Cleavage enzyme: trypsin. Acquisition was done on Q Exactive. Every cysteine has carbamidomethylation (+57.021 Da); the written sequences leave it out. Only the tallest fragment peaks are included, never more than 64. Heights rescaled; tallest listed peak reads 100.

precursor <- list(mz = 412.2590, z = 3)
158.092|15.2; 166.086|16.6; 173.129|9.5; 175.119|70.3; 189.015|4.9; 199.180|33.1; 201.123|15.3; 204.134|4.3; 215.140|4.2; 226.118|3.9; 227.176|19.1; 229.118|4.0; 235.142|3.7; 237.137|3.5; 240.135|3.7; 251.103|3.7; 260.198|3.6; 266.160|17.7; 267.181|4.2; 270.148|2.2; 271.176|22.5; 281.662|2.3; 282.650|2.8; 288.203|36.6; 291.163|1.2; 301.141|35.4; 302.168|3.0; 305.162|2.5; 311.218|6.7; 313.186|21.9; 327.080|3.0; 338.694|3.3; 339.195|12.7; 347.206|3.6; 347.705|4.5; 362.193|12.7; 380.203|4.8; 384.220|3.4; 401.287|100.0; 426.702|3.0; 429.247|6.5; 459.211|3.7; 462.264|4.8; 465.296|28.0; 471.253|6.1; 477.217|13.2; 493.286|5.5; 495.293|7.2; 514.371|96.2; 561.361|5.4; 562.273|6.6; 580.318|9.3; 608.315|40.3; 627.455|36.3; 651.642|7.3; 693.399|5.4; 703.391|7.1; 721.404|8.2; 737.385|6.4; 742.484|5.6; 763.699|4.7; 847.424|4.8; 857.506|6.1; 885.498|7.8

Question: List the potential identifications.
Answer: HKNIDIIIIR, probability 99%

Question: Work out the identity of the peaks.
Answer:
- 401.29: y3
- 514.37: y4
- 175.12: y1
- 608.32: b5
- 288.20: y2
- 627.46: y5
- 199.18: internal II-CO
- 465.30: a4
- 271.18: y2-NH3
- 227.18: internal II
- 266.16: b2
- 201.12: internal ID-CO
- 158.09: y1-NH3
- 362.19: b3-H2O
- 580.32: a5
- 721.40: b6
- 703.39: b6-H2O
- 471.25: internal KNID
- 742.48: y6
- 493.29: b4
- 693.40: a6
- 380.20: b3
- 229.12: internal ID